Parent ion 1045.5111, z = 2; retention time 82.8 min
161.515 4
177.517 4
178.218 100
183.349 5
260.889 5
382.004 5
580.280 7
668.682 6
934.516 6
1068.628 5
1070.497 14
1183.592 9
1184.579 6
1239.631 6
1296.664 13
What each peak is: y(5) at 580.280; y(9) at 1070.497; y(11) at 1296.664; b(9) at 1183.592
Candidate peptides: {"MYDAAK[GG]LLYNNVSNFGR": 0.90}
Mods: a diglycine remnant of ubiquitin on K6; Intensity explained: 22%; Bonds covered: 4 of 16; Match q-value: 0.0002; Source protein: Clathrin heavy chain 1 (CLTC, Q00610); Observed mass: 2089.008 Da

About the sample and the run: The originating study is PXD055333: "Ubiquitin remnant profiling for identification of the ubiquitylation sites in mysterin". Sample species: Homo sapiens. Experimental condition: strain: HEK293T; material: cells; genotype: mysterin RING finger and ATPase mutant (H4014N/K2426A/K2775A) overexpression; extract: K-ε-GG ubiquitin remnant peptide enrichment. Proteins were proteolysed with trypsin. The spectra come from Orbitrap Fusion Lumos, and fragmentation was by HCD.